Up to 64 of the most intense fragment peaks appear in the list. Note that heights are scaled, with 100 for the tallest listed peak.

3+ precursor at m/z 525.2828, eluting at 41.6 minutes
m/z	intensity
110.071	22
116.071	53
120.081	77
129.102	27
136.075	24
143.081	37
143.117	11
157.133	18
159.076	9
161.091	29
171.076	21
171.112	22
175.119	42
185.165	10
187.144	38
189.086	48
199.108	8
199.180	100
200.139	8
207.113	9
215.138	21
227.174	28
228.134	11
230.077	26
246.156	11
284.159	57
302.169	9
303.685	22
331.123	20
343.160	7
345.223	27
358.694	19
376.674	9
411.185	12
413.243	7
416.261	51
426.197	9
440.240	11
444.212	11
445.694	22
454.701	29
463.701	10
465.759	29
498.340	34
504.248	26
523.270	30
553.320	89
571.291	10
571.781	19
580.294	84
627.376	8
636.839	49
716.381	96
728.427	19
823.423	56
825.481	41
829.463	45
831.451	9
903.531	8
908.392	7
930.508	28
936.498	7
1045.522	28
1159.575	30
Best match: STLINDTLYHAVAR (99%)
PTMs: none
Chemical formula: C69H112N20O22
Precursor error: +0.4 ppm
Matched intensity: 66%
Observed mass: 1572.827 Da
Identified fragments: 175.119 is y1 | 246.156 is y2 | 345.223 is y3 | 416.261 is y4 | 553.320 is y5 | 716.381 is y6 | 358.694 is y6^2 | 829.463 is y7 | 930.508 is y8 | 465.759 is y8^2 | 1045.522 is y9 | 523.270 is y9^2 | 1159.575 is y10 | 580.294 is y10^2 | 636.839 is y11^2 | 189.086 is b2 | 302.169 is b3 | 571.291 is y10-H2O^2 | 571.781 is y10-NH3^2 | 171.076 is b2-H2O | 284.159 is b3-H2O | 161.091 is a2 | 143.117 is internal AV-CO | 171.112 is internal AV | 187.144 is internal TL-CO | 199.180 is internal LI-CO | 200.139 is internal IN-CO | 215.138 is internal TL | 227.174 is internal LI | 228.134 is internal IN | 230.077 is internal ND | 331.123 is internal NDT | 343.160 is internal IND | 110.071 is imm(H) | 136.075 is imm(Y)

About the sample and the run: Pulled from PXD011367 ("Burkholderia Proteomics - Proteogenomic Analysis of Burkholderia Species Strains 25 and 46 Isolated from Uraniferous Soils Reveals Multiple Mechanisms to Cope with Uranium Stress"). The sample was taken from Burkholderia sp. H5.7(2011). Conditions of this sample: strain: SRS-46; genome: SAMN08567954; material: cells; treatment: untreated (no uranium); dose: 0 µM uranium; time: 1 day; medium: 4 M medium with 0.04% yeast extract. The digesting enzyme was trypsin. The data come from Q Exactive.